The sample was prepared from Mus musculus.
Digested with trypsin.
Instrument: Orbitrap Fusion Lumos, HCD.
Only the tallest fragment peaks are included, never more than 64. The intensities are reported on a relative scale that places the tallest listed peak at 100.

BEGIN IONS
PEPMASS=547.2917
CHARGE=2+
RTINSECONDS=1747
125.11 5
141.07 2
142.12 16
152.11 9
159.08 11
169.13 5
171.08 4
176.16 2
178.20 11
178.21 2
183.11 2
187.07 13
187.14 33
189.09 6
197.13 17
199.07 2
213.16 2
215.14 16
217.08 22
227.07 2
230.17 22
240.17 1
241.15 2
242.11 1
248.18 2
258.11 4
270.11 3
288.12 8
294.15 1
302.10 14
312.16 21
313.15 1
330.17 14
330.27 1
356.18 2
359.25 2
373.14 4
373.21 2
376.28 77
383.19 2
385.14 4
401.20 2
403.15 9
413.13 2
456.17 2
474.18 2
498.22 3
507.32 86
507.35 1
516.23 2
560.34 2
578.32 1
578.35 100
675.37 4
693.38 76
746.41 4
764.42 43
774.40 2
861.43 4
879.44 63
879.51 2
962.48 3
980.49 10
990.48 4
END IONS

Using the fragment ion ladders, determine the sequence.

The precursor, m/z 547.2917 with charge state 2+, has neutral mass 1092.569 Da.

y series, reading in from the C-terminus, initial value water plus a proton (19.018):
y1 376.28: +357.26 = K(+229.16)
y2 507.32: +131.04 = M
y3 578.35: +71.03 = A
y4 693.38: +115.03 = D
y5 764.42: +71.04 = A
y6 879.44: +115.02 = D
y7 980.49: +101.05 = T
The whole peptide (MH+) lies 113.09 above the last y ion, matching L/I

b ladder from the N-terminus, baseline proton = 1.007:
b2 215.14: +214.13 = maybe L/I + T; order not shown
b3 330.17: +115.03 = D
b4 401.20: +71.03 = A
b5 516.23: +115.03 = D
The gap from the last b ion to the whole peptide (MH+, less water) is 559.34, which corresponds to a gap (residues unknown)

The match is LTDADAMK(tmt) (calculated mass 1092.569 Da). Note that the steps do not separate L from I.

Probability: 99%
Identified fragments:
internal DA-CO 159.08
internal DA 187.07
a2 187.14
internal TD-CO 189.09
b2-H2O 197.13
internal TD-H2O 199.07
b2 215.14
internal TD 217.08
cleaved tag 230.17
internal ADA 258.11
internal TDA-H2O 270.11
internal TDA 288.12
internal DAD 302.10
b3-H2O 312.16
b3 330.17
y1-NH3 359.25
internal DADA 373.14
a4 373.21
y1 376.28
b4-H2O 383.19
b4 401.20
internal TDAD 403.15
b5-H2O 498.22
y2 507.32
b5 516.23
y3-H2O 560.34
y3 578.35
y4-H2O 675.37
y4 693.38
y5-H2O 746.41
y5 764.42
y6-H2O 861.43
y6 879.44
y7-H2O 962.48
y7 980.49